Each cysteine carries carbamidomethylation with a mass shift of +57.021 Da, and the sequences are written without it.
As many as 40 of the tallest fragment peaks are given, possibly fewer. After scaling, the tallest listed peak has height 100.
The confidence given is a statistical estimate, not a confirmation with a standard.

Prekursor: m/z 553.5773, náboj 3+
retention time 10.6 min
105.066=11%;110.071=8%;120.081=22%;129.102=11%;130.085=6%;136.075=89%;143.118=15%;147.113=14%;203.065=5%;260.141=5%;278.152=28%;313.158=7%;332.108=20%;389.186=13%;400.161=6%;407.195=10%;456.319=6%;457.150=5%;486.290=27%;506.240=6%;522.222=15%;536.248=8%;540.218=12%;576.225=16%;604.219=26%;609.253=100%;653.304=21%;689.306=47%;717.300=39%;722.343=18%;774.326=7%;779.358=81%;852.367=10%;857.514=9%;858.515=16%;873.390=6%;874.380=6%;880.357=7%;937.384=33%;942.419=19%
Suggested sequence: GM(ox)DHFLYGLSDEMK (high)
Formula: C72H107N17O24S2
Mass error: -0.9 ppm
Precursor neutral mass: 1657.710 Da
Fragment annotation:
m/z 147.113: y(1)
m/z 278.152: y(2)
m/z 407.195: y(3)
m/z 522.222: y(4)
m/z 609.253: y(5)
m/z 722.343: y(6)
m/z 779.358: y(7)
m/z 942.419: y(8)
m/z 457.150: b(4)
m/z 604.219: b(5)
m/z 717.300: b(6)
m/z 880.357: b(7)
m/z 937.384: b(8)
m/z 129.102: y(1)-18
m/z 130.085: y(1)-17
m/z 260.141: y(2)-18
m/z 389.186: y(3)-18
m/z 540.218: b(5)-64
m/z 653.304: b(6)-64
m/z 873.390: b(8)-64
m/z 576.225: a(5)
m/z 689.306: a(6)
m/z 852.367: a(7)
m/z 203.065: internal SD
m/z 332.108: internal SDE
m/z 400.161: internal DHF
m/z 110.071: imm. H
m/z 120.081: imm. F
m/z 136.075: imm. Y

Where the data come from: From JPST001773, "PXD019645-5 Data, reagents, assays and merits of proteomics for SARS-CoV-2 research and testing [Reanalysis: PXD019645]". Proteins were proteolysed with trypsin. Note that the instrument was Orbitrap Fusion Lumos.